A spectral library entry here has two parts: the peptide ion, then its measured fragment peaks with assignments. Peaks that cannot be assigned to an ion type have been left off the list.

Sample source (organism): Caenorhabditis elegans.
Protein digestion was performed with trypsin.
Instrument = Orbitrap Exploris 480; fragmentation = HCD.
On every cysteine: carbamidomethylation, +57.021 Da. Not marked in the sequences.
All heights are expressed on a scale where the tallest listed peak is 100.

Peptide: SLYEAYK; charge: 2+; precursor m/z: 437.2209
129.101 18% = y1-H2O;
130.086 7% = y1-NH3;
136.075 84% = immonium Y;
147.112 19% = y1;
173.127 100% = a2;
201.122 15% = b2;
310.174 15% = y2;
337.162 3% = y5²⁺;
364.148 18% = int. YEA;
381.210 14% = y3;
510.255 10% = y4;
673.313 52% = y5;
786.401 7% = y6
Chance of being right: 99%

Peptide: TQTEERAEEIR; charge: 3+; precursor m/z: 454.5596
175.118 9% = y1;
230.113 14% = b2;
288.201 16% = y2;
417.245 4% = y3;
448.552 4% = precursor-H2O³⁺;
451.736 19% = y7²⁺;
507.250 4% = y8-H2O²⁺;
516.256 15% = y8²⁺;
529.259 4% = y4-NH3;
566.780 100% = y9²⁺;
621.809 4% = y10-H2O²⁺;
622.296 34% = y10-NH3²⁺;
630.810 16% = y10²⁺;
798.375 3% = b7-H2O
Chance of being right: 99%